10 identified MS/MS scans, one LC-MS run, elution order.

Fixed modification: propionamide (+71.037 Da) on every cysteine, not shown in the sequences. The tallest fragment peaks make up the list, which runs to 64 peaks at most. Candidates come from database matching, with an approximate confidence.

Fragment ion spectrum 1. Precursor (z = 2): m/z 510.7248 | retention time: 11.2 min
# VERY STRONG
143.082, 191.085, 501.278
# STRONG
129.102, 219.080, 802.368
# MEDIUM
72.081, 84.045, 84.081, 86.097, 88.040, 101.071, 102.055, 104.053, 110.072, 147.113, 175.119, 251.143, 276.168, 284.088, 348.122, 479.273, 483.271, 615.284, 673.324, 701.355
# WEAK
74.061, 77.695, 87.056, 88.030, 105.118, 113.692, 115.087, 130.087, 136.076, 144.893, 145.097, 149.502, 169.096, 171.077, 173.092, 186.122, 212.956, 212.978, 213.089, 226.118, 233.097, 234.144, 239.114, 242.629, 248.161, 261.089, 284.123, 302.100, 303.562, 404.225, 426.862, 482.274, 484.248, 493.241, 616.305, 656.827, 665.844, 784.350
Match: SMEGDPQTR
Confidence: secure, 99%
Theoretical neutral mass: 1019.4342 Da | Bonds covered: 7 of 8 | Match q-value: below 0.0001 | Protein: Single Ig and TIR domain containing (SIGIRR, A0A3Q1LRV5) | Measured neutral mass: 1019.435 Da
Peak assignments:
immonium T: 74.061
immonium E-H2O: 84.045
immonium D: 88.040
immonium Q: 101.071
immonium E: 102.055
immonium M: 104.053
y1: 175.119
a2: 191.085
int(DP): 213.089
b2: 219.080
int(PQ): 226.118
int(ME-CO): 233.097
y4-NH3^2: 242.629
y4^2: 251.143
int(ME): 261.089
y2: 276.168
int(EGD-H2O): 284.088
int(EGD): 302.100
b3: 348.122
y3: 404.225
y4-H2O: 483.271
y4-NH3: 484.248
y4: 501.278
y5: 616.305
y6: 673.324
y7-H2O: 784.350
y7: 802.368

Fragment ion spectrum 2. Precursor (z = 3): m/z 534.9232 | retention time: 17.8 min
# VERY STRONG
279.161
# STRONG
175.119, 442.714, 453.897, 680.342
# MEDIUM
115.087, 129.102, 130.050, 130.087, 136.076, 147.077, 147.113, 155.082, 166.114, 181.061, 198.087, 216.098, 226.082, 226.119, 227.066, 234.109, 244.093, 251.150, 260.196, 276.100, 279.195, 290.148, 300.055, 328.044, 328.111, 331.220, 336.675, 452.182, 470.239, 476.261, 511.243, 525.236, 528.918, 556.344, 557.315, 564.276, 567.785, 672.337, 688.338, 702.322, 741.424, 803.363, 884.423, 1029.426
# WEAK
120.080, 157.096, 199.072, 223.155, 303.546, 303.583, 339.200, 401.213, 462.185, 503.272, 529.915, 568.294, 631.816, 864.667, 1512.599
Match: QDPQLHPDDPERR
Confidence: secure, 99%
Theoretical neutral mass: 1601.7546 Da | Bonds covered: 9 of 12 | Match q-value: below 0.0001 | Protein: Large ribosomal subunit protein bL28m (MRPL28, Q2HJJ1) | Measured neutral mass: 1601.748 Da
Peak assignments:
y2^2: 166.114
y1: 175.119
a2: 216.098
int(LH-CO): 223.155
b2-H2O: 226.082
int(PQ): 226.119
b2-NH3: 227.066
b2: 244.093
int(LH): 251.150
y4^2: 279.161
y2: 331.220
y5^2: 336.675
int(PQL): 339.200
y7^2: 442.714
b4-NH3: 452.182
y11^3: 453.897
int(PQLH): 476.261
y8^2: 511.243
prec-H2O^3: 528.918
y4: 557.315
b5-H2O: 564.276
y9^2: 567.785
y10^2: 631.816
y5: 672.337
y11^2: 680.342
int(PQLHPD): 688.338
b6-NH3: 702.322
y7: 884.423
b9-NH3: 1029.426

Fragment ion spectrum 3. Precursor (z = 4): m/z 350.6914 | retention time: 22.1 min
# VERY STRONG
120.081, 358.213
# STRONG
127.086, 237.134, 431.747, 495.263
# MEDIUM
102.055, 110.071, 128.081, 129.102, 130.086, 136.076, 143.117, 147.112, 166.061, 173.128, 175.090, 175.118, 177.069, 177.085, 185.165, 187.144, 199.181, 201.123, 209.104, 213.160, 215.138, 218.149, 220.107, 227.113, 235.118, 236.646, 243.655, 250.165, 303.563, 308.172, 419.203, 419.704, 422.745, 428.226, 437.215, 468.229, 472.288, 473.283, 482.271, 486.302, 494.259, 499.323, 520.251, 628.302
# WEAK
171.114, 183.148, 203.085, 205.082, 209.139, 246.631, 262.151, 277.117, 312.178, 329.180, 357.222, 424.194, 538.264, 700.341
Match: VHAETFSRPLSR
Confidence: secure, 99%
Theoretical neutral mass: 1398.7368 Da | Bonds covered: 8 of 11 | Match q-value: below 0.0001 | Protein: Outer mitochondrial transmembrane helix translocase (ATAD1, F6QV99) | Measured neutral mass: 1398.736 Da
Peak assignments:
immonium E: 102.055
immonium H: 110.071
immonium F: 120.081
int(LS-CO): 173.128
y1: 175.118
int(LS): 201.123
int(HA): 209.104
a2: 209.139
y4^2: 236.646
b2: 237.134
y2: 262.151
b3: 308.172
y3-H2O: 357.222
y6^2: 358.213
b4-H2O: 419.203
y7-H2O^2: 422.745
y7^2: 431.747
b4: 437.215
y4: 472.288
y8^2: 482.271
b5-H2O: 520.251
b5: 538.264

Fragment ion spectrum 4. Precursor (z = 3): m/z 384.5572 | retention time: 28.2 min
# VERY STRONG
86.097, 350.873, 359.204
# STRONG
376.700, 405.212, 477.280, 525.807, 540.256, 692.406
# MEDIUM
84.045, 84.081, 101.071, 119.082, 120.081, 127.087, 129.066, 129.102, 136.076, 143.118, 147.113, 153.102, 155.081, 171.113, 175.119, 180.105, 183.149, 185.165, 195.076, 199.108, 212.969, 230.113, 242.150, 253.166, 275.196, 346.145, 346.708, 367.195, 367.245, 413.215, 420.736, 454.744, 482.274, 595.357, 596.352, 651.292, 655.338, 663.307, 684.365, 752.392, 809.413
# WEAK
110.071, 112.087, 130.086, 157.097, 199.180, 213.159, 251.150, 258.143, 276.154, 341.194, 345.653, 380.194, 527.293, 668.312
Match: TPLRPLDPSR
Confidence: secure, 99%
Theoretical neutral mass: 1150.6459 Da | Bonds covered: 6 of 9 | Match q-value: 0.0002 | Measured neutral mass: 1150.650 Da
Peak assignments:
immonium L/I: 86.097
immonium R-NH3: 112.087
a2: 171.113
y1: 175.119
y3^2: 180.105
b2: 199.108
y3-H2O: 341.194
y9^3: 350.873
y3: 359.204
int(PLR): 367.245
y7^2: 420.736
y8^2: 477.280
int(RPLD): 482.274
y9^2: 525.807
y6: 684.365
int(PLRPLD): 692.406
Another precursor seems to contribute: AGLVGPELHEK (3+, m/z 383.88): b2 129.066, y1 147.113, b3 242.150, y2 276.154, y3 413.215, y5 655.338, y6 752.392, y7 809.413

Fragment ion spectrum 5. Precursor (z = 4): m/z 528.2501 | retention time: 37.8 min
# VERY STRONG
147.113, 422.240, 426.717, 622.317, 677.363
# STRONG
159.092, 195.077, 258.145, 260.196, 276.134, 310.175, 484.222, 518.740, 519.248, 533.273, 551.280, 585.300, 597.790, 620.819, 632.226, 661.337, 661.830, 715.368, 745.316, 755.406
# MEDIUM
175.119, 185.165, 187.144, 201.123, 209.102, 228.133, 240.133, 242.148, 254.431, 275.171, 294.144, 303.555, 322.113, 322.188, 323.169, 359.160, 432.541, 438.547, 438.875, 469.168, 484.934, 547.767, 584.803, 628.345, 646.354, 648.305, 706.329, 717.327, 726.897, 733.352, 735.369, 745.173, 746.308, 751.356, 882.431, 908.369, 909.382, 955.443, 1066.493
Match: EM[Oxidation]KPPTSKEEWEAEFQK
Confidence: probable, 90%
Theoretical neutral mass: 2108.9725 Da | Bonds covered: 7 of 16 | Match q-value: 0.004 | Protein: Heme A synthase COX15 (COX15, Q08DG6) | Measured neutral mass: 2108.971 Da
Peak assignments:
y1: 147.113
immonium W: 159.092
y2-NH3: 258.145
y2: 275.171
y3: 422.240
b4-H2O: 484.222
y4-H2O: 533.273
y4: 551.280
y5: 622.317
y6-H2O: 733.352
y6: 751.356
y8: 1066.493

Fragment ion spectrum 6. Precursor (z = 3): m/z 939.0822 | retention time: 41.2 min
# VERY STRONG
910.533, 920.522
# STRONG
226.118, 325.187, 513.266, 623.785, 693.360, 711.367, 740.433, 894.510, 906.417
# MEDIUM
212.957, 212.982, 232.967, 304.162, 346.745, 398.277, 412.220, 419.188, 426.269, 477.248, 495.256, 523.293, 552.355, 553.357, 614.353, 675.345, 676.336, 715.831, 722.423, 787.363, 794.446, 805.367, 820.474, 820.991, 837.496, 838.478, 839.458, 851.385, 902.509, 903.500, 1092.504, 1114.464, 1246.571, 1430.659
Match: AAEPEGGGPSSSSPSSPSPGWTETGVDER
Confidence: probable, 90%
Theoretical neutral mass: 2814.2216 Da | Bonds covered: 8 of 28 | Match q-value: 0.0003 | Protein: 2',5'-phosphodiesterase 12 (PDE12, Q08DF7) | Measured neutral mass: 2814.225 Da
Peak assignments:
y2: 304.162
y3: 419.188
y11^2: 623.785
y13^2: 715.831
y7-H2O: 787.363
y7: 805.367
y16^2: 851.385
y8: 906.417
y9: 1092.504
b13: 1114.464
y11: 1246.571
y13: 1430.659

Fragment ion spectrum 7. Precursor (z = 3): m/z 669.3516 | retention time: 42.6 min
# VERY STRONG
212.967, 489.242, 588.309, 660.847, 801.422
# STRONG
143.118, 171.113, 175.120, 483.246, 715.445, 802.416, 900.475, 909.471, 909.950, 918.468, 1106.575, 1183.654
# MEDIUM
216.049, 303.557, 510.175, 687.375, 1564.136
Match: VAENGSQHGILVNVVAQDR
Confidence: probable, 90%
Theoretical neutral mass: 2005.0341 Da | Bonds covered: 7 of 18 | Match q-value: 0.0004 | Protein: Cadherin related family member 2 (CDHR2, A0ABI0NJ88) | Measured neutral mass: 2005.033 Da
Peak assignments:
a2: 143.118
b2: 171.113
y1: 175.120
y4: 489.242
y5: 588.309
y6: 687.375
y7: 801.422
y8: 900.475
y17-H2O^2: 909.471
y17-NH3^2: 909.950
y17^2: 918.468
b11: 1106.575

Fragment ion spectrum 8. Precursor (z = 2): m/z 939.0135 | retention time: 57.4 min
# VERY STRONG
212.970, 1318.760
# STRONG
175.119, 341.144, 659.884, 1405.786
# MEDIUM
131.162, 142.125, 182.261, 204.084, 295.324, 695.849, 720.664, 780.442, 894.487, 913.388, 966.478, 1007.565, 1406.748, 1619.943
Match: EQTLSPTIINGLHNIAR
Confidence: probable, 90%
Theoretical neutral mass: 1876.0167 Da | Bonds covered: 7 of 16 | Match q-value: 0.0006 | Protein: Protein transport protein Sec31A (SEC31A, A0AAA9SZZ0) | Measured neutral mass: 1876.012 Da
Peak assignments:
y1: 175.119
b3-H2O: 341.144
y12^2: 659.884
y7: 780.442
y8: 894.487
y9: 1007.565
y12: 1318.760
y13: 1405.786
y15: 1619.943

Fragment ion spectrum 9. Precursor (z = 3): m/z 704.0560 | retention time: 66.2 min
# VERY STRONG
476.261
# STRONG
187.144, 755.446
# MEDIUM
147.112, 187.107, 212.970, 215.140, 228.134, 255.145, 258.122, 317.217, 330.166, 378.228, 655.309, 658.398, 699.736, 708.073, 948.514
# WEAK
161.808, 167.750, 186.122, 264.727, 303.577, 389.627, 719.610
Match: TIDLSNNKIENLPPMIIGK
Confidence: probable, 90%
Theoretical neutral mass: 2109.1504 Da | Bonds covered: 6 of 18 | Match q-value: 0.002 | Measured neutral mass: 2109.146 Da
Peak assignments:
y1: 147.112
y2-H2O: 186.122
y2-NH3: 187.107
a2: 187.144
b2: 215.140
int(NL): 228.134
y3: 317.217
b3: 330.166
y7^2: 378.228
y6: 658.398
y7: 755.446
y17^2: 948.514

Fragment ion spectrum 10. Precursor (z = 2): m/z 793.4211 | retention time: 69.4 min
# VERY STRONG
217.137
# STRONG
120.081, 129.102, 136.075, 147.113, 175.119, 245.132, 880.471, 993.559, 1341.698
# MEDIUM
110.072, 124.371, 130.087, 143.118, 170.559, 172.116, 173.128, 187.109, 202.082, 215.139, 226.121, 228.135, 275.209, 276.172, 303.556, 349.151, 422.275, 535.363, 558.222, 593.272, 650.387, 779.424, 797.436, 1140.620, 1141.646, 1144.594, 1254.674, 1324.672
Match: MLSNFLTEDLFKK
Confidence: secure, 99%
Theoretical neutral mass: 1584.8222 Da | Bonds covered: 11 of 12 | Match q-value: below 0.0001 | Measured neutral mass: 1584.828 Da
Peak assignments:
immonium F: 120.081
y1-H2O: 129.102
y1-NH3: 130.087
y1: 147.113
int(SN): 202.082
int(LT): 215.139
a2: 217.137
b2: 245.132
y2: 275.209
int(FK): 276.172
int(SNF): 349.151
y3: 422.275
y4: 535.363
b5: 593.272
y5: 650.387
y6: 779.424
y7: 880.471
y8: 993.559
y9: 1140.620
y10: 1254.674
y11-NH3: 1324.672
y11: 1341.698

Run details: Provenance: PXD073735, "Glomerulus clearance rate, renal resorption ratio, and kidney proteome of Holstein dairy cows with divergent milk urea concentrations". This sample is of Bos taurus origin. Conditions of this sample: strain: German Holstein; material: kidney cortex and medulla; medium: total mixed ration, 15% crude protein. The proteins were cleaved with trypsin. For these measurements the instrument was Q Exactive HF.